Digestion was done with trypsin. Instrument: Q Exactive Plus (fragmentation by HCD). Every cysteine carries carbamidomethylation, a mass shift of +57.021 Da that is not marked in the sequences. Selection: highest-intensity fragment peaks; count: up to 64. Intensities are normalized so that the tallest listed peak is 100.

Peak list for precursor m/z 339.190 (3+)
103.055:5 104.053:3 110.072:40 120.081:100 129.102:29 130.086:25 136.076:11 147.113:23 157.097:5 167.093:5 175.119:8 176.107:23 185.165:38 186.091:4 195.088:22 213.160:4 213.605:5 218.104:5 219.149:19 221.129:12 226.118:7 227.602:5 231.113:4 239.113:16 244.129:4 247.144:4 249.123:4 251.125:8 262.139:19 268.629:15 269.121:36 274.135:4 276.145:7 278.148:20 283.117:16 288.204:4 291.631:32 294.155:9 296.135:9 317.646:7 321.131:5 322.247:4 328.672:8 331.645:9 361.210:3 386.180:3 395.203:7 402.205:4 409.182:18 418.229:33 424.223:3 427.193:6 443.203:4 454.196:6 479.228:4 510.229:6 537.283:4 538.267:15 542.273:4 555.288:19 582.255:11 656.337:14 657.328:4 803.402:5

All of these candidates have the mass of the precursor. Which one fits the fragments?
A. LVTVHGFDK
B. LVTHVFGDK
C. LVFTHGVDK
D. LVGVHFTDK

Answer C: LVFTHGVDK. The b and y ion matches total 5 for A, 5 for B, 11 for C and 5 for D.

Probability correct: 0.99
Peaks accounted for:
110.072	immonium H
120.081	immonium F
129.102	y(1)-H2O+
130.086	y(1)-NH3+
147.113	y(1)+
157.097	int GV
167.093	int HG-CO
185.165	a(2)+
195.088	int HG
213.160	b(2)+
219.149	int VF-CO
221.129	int FT-CO
231.113	int FT-H2O
239.113	int TH
244.129	y(2)-H2O+
247.144	int VF
249.123	int FT
262.139	y(2)+
278.148	y(5)++
294.155	int HGV
296.135	int THG
328.672	y(6)++
361.210	y(3)+
386.180	int FTH
395.203	int THGV
402.205	y(7)++
409.182	int HGVD
418.229	y(4)+
443.203	int FTHG
537.283	y(5)-H2O+
538.267	y(5)-NH3+
555.288	y(5)+
656.337	y(6)+
803.402	y(7)+